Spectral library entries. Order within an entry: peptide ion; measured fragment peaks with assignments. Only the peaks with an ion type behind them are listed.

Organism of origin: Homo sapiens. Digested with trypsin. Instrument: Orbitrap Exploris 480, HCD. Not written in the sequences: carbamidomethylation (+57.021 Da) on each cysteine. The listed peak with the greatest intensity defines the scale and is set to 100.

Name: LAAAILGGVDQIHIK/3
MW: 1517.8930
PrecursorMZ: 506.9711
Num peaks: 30
110.072 15 H immonium
115.087 7 internal AA-CO
129.102 16 y1-H2O
130.086 11 y1-NH3
143.082 14 internal AA
147.114 15 y1
157.098 5 internal GV
157.134 75 a2
185.128 72 b2
199.181 15 internal IL-CO
214.119 29 internal AAA
223.156 5 internal IH-CO
227.177 10 internal IL
228.134 8 internal LGG
251.151 6 internal IH
256.165 55 b3
260.199 7 y2
299.208 18 a4
327.204 31 b4
397.257 23 y3
440.287 7 b5
483.771 19 y9++
494.240 5 internal DQIH
510.344 10 y4
540.314 29 y10++
638.400 9 y5
753.424 32 y6
909.524 19 y8
966.537 100 y9
1079.619 33 y10
Confidence in the match: secure, 99%